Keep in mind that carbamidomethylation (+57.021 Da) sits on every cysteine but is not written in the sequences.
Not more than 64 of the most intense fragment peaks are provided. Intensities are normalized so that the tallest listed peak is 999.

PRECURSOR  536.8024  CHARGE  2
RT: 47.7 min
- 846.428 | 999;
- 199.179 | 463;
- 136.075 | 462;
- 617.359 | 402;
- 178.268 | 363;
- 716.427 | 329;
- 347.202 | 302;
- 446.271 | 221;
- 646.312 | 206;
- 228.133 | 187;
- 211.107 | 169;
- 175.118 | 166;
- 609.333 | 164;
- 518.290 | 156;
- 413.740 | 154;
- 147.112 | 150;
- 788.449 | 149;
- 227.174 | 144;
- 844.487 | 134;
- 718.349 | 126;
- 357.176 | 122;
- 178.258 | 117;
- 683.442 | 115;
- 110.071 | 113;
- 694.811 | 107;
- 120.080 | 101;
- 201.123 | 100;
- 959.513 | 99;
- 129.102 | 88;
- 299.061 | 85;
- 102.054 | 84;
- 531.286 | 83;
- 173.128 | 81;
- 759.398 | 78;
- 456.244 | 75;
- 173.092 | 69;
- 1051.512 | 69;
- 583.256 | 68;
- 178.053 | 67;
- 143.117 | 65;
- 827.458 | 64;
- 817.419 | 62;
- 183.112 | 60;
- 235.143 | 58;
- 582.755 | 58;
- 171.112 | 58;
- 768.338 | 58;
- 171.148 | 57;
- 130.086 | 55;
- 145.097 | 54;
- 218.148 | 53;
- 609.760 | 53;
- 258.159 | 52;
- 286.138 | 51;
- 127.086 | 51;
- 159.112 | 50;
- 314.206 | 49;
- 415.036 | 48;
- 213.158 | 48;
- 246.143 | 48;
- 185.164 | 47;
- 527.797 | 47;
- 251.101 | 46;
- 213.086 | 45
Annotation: 175.118 y1 +R | 531.286 y4 +ENL | 646.312 y5 +D | 759.398 y6 +I | 846.428 y7 +S | 959.513 y8 +L | 227.174 b2 +IL | 314.206 b3 +S | 199.179 a2 | 527.797 parent-H2O 2+ | 357.176 internal-ENL | 102.054 imm E
Leading candidate: ILSIDENLR
Match confidence: firm, 99%
Also possible: -
Modifications: none | Calculated mass: 1071.5924 Da | Precursor mass error: -2.0 ppm | Intensity explained: 30% | Bond coverage: 6 of 8 | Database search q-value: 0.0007 | Protein: EPM2A interacting protein 1 (EPM2AIP1, A0A096N9X5) | Precursor neutral mass: 1071.590 Da
Another precursor seems to contribute: VADPDHDHTGFLTEYVATR (4+, m/z 536.76): 171.112 b2 | 286.138 b3 | 347.202 y3 | 446.271 y4 | 609.333 y5

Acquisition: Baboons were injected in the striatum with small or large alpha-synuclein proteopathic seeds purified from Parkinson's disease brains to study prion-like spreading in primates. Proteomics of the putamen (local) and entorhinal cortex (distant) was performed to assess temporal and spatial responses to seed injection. The sample: organism: Papio (baboon). Enzymatic digestion was performed using trypsin. The instrument in this experiment was Orbitrap Fusion Lumos; ions were fragmented by HCD.